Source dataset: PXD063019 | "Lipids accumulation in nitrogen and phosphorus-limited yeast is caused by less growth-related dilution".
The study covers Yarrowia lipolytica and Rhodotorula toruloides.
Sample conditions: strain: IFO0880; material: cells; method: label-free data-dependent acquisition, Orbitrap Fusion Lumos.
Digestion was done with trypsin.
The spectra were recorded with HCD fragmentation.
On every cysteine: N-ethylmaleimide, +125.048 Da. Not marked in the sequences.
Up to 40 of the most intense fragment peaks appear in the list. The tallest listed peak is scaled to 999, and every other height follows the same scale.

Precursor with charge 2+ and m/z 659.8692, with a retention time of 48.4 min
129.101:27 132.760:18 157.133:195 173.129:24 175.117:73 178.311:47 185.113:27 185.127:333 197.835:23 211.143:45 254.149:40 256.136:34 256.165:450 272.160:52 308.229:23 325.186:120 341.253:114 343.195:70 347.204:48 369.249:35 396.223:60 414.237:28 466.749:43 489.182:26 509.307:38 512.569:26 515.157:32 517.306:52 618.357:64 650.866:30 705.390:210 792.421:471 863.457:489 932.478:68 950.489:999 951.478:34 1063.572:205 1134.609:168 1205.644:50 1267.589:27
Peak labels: y(1) at 175.12 | y(3) at 347.20 | y(5) at 517.31 | y(6) at 618.36 | y(7) at 705.39 | y(8) at 792.42 | y(9) at 863.46 | y(10) at 950.49 | y(11) at 1063.57 | y(12) at 1134.61 | y(13) at 1205.64 | b(2) at 185.13 | b(3) at 256.17 | b(4) at 369.25 | y(10)-H2O at 932.48 | y(10)-H2O++ at 466.75 | b(6)-H2O at 509.31 | a(2) at 157.13 | a(4) at 341.25 | precursor-H2O++ at 650.87 | internal ALS-H2O at 254.15 | internal ALS at 272.16 | internal AALS at 343.20
Candidate: LAALSASSTGLTAR
Reliability: firm, 99%
Also possible: none close
Monoisotopic mass: 1317.7252 Da
Precursor error: -1.0 ppm
Matched intensity: 87%
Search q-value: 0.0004
Neutral mass: 1317.724 Da
Order not fixed by the main ion series: G10-L11, T12-A13